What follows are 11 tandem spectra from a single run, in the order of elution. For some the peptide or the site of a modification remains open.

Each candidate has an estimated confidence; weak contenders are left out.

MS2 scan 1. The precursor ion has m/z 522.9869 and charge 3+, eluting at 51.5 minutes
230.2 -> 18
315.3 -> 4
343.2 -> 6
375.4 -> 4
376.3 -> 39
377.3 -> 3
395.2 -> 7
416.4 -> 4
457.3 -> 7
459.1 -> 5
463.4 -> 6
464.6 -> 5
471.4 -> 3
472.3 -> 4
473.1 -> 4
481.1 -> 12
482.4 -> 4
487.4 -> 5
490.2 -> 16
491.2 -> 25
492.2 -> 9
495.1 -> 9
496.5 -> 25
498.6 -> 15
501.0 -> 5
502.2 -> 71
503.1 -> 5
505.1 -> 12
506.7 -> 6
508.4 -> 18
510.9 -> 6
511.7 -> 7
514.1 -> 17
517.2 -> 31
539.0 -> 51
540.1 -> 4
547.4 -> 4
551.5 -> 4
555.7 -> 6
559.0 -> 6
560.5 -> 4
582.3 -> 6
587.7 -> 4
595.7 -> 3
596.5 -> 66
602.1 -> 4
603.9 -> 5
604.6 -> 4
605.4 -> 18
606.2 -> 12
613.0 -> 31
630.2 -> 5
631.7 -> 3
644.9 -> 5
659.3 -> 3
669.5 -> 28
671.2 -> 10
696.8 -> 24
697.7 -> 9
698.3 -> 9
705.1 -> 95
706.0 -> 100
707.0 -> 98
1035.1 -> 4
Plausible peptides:
#1 (tmt)-LNFK(tmt)DDK(tmt) | 95%
Chemical formula: C63[13C]12H122N13[15N]3O19
What each peak is:
| m/z | ion |
|---|---|
| 315.3 | a1+ |
| 343.2 | b1+ |
| 376.3 | y1+ |
| 377.3 | y1+ isotope |
| 457.3 | b2+ |
| 481.1 | b4++ |
| 491.2 | y2+ |
| 492.2 | y2+ isotope |
| 517.2 | prec-H2O+++ |
| 539.0 | b5++ |
| 555.7 | y5++ |
| 596.5 | b6++ |
| 613.0 | y6++ |

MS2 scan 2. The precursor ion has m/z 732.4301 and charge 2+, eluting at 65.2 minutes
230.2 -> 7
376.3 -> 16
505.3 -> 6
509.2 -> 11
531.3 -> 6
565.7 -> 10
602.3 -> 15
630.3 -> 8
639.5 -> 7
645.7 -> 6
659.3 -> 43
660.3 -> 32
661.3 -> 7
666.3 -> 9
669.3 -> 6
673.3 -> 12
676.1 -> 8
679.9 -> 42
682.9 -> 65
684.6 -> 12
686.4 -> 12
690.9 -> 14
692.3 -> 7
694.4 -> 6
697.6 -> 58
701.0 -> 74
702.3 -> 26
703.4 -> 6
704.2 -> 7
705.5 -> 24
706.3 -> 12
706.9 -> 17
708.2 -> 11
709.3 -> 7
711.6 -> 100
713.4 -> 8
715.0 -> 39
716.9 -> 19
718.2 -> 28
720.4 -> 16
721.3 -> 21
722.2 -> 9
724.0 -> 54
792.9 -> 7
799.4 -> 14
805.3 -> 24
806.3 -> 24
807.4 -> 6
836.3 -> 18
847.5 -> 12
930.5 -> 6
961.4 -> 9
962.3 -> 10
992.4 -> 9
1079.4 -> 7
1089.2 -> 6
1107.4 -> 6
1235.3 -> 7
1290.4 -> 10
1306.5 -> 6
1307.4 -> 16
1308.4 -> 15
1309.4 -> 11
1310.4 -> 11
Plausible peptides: not identified

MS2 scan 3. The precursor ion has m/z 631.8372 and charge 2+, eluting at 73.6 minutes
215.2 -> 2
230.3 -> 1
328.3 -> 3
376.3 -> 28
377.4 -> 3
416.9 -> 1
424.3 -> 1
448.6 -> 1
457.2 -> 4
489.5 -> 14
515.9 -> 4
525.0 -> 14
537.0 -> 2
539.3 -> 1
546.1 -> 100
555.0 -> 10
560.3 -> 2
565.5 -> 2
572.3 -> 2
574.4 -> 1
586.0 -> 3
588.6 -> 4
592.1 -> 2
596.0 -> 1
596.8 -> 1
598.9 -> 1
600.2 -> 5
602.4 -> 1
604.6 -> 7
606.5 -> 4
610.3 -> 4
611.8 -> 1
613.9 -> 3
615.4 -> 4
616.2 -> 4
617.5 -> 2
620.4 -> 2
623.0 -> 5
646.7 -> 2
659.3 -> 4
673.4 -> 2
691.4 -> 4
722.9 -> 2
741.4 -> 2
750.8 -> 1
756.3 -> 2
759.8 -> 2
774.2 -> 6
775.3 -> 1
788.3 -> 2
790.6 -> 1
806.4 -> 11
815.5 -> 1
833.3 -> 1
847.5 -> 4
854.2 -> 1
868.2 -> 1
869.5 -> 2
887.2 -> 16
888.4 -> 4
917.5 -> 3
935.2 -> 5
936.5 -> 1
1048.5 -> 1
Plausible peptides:
#1 (ac)-M(ox)ANNDAVLK(tmt) | 55%
#2 none of these | 45%
What each peak is:
| m/z | ion |
|---|---|
| 376.3 | y1+ |
| 377.4 | y1+ isotope |
| 489.5 | y2+ |
| 623.0 | prec-H2O++ |
| 659.3 | y4+ |
| 774.2 | b7+ |
| 775.3 | b7+ isotope |
| 869.5 | b8-H2O+ |
| 887.2 | b8+ |

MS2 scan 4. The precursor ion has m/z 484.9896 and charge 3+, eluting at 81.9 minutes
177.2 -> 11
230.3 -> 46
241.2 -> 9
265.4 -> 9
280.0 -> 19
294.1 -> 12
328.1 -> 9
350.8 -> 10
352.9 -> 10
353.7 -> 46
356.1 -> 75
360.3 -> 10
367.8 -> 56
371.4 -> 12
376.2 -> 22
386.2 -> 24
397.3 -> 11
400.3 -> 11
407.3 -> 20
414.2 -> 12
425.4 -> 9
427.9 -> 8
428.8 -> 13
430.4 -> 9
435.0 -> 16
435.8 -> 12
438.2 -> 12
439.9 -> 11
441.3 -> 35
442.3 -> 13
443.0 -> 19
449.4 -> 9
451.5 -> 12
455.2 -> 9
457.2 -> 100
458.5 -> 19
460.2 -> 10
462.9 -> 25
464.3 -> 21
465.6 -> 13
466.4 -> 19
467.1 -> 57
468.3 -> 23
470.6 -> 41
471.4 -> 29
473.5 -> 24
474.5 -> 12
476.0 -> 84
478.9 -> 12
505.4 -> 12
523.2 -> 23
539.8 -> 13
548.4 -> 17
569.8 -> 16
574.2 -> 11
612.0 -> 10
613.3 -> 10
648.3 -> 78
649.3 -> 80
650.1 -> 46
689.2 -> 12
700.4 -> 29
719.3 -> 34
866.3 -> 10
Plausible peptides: unidentified

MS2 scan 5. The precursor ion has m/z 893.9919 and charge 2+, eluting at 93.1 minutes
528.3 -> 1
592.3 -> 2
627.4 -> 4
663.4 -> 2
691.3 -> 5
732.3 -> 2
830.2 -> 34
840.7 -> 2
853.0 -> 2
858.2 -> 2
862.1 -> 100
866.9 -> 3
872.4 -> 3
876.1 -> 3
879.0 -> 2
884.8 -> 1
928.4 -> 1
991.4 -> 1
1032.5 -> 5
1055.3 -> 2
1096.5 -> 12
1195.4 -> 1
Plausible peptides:
#1 (tmt)-M(ox)SQVPAPVPLM(ox)SLR | 90%
Chemical formula: C75[13C]4H136N19[15N]O22S2
What each peak is:
| m/z | ion |
|---|---|
| 691.3 | b4+ |
| 732.3 | y6+ |
| 1096.5 | y10+ |

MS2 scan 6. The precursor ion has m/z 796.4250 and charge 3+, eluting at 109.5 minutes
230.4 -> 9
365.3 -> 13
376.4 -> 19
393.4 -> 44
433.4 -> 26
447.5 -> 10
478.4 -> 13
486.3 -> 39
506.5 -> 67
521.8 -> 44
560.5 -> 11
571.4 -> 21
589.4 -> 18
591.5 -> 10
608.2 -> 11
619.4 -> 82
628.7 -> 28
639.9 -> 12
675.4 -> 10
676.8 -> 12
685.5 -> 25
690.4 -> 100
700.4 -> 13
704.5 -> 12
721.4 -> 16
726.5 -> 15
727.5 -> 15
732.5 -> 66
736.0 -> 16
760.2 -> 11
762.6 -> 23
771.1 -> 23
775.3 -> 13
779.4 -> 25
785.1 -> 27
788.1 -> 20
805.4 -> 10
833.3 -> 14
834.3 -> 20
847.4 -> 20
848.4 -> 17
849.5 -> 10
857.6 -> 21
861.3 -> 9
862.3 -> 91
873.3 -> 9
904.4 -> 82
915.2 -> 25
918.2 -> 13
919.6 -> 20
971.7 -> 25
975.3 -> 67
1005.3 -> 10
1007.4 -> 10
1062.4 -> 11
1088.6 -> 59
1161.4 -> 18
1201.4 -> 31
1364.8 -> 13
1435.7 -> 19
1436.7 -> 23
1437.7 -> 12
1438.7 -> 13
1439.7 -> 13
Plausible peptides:
#1 (tmt)-VEVFEHAVNNTAGDDLAK(tmt) | 60%
#2 (tmt)-MK(tmt)MEEMSLSGLDNSK(tmt) | 5%
#3 none of these | 35%
What each peak is under the best match:
| m/z | ion |
|---|---|
| 376.4 | y1+ |
| 447.5 | y2+ |
| 560.5 | y3+ |
| 675.4 | y4+ |
| 704.5 | b4+ |
| 726.5 | b11-H2O++ |
| 771.1 | b12++ |
| 805.4 | a5+ |
| 847.4 | y6+ |

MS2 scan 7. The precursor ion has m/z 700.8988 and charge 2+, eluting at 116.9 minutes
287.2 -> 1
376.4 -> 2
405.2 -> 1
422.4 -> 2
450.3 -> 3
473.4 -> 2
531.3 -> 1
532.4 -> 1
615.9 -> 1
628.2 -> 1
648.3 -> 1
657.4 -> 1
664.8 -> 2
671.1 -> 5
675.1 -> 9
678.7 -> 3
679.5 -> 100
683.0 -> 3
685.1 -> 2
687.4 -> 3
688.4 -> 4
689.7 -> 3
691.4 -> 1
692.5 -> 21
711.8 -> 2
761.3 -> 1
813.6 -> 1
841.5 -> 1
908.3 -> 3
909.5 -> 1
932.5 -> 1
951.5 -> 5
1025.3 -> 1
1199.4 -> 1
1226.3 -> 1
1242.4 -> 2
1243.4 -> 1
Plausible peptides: unknown

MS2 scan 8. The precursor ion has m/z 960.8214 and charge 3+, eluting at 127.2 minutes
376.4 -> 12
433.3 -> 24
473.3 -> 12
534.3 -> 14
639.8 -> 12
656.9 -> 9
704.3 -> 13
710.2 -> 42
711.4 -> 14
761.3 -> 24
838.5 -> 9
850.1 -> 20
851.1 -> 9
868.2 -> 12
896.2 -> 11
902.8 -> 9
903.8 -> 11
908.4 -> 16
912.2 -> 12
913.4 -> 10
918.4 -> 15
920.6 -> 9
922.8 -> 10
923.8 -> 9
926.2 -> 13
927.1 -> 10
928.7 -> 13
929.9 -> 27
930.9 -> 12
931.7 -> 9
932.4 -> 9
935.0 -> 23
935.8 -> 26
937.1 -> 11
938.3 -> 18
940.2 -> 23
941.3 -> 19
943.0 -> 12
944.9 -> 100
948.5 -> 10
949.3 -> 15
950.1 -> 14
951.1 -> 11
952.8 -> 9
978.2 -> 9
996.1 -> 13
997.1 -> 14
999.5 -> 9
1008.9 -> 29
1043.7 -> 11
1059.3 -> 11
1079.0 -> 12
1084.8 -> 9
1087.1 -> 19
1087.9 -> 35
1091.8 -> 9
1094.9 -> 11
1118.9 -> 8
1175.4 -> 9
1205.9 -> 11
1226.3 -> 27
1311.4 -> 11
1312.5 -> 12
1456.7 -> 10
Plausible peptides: unknown

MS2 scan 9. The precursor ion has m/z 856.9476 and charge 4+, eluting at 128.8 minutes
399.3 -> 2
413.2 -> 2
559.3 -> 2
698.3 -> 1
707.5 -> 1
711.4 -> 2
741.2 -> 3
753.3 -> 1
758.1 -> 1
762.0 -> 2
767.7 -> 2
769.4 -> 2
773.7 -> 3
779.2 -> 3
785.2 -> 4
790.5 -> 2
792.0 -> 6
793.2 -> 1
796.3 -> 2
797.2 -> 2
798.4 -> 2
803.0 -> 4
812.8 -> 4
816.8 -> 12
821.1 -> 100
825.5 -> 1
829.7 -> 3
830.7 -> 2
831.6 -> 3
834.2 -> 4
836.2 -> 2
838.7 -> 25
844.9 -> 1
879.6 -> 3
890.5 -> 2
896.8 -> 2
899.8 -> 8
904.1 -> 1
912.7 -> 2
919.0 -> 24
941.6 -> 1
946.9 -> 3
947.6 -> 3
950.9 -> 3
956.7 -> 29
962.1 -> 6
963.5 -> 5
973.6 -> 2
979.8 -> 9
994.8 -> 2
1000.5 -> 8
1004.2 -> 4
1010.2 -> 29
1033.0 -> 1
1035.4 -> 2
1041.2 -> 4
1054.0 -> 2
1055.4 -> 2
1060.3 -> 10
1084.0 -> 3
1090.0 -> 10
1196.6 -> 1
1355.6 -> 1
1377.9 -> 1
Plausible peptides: none found

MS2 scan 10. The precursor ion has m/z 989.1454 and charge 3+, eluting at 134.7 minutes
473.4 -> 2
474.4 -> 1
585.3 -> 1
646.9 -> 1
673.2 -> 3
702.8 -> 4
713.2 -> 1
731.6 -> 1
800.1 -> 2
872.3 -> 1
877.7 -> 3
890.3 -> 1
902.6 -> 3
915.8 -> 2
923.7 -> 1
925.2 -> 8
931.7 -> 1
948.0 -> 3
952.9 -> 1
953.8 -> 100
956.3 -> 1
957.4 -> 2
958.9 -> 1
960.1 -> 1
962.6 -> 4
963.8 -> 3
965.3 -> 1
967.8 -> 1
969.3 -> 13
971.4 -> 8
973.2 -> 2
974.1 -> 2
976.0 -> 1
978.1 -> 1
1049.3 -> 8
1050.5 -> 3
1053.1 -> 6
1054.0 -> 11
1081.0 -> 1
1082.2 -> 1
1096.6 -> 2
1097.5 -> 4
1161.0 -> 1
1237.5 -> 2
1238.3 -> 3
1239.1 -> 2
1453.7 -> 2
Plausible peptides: no confident match

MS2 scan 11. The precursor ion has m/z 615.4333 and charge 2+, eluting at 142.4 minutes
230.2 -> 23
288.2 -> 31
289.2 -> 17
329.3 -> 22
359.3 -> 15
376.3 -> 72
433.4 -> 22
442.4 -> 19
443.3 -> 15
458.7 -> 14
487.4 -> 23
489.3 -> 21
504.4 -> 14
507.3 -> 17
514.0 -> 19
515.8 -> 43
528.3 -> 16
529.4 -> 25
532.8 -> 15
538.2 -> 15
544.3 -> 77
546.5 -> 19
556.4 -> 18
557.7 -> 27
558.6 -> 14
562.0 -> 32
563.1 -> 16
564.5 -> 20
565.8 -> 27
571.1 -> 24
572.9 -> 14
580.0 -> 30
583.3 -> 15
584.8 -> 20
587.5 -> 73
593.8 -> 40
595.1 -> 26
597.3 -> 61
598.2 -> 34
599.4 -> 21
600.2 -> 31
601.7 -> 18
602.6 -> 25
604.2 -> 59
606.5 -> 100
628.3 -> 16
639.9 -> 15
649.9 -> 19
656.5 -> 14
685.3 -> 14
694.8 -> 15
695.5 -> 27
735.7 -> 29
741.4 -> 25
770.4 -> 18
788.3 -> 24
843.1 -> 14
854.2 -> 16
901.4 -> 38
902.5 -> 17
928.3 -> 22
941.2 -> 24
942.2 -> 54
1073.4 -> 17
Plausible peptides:
#1 (tmt)-VLSVLIK(tmt) | 35%
#2 (tmt)-VLSVIIK(tmt) | 35%
#3 none of these | 30%
What each peak is under the best match:
| m/z | ion |
|---|---|
| 329.3 | b1+ |
| 359.3 | y1-NH3+ |
| 376.3 | y1+ |
| 442.4 | b2+ |
| 489.3 | y2+ |
| 529.4 | b3+ |
| 602.6 | y3+ |
| 606.5 | prec-H2O++ |
| 628.3 | b4+ |
| 741.4 | b5+ |
| 770.4 | y5-H2O+ |
| 788.3 | y5+ |
| 901.4 | y6+ |
| 902.5 | y6+ isotope |

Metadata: Sample origin: Homo sapiens. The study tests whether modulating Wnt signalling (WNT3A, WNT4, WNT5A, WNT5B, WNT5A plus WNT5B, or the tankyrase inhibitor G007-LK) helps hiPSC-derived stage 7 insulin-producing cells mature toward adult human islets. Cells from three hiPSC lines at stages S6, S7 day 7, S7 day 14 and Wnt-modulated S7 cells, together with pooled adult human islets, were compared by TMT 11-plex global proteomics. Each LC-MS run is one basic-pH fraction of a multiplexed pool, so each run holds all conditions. Sample details: run type: fraction series; material: hiPSC-derived pancreatic endocrine cells and adult pancreatic islets (mixed in TMT pool); extract: basic pH reversed-phase peptide fraction. Cleavage enzyme: trypsin. Precursors were fragmented using CID; instrument: Orbitrap Fusion. Low-resolution MS/MS; allow 0.5 m/z on fragment masses.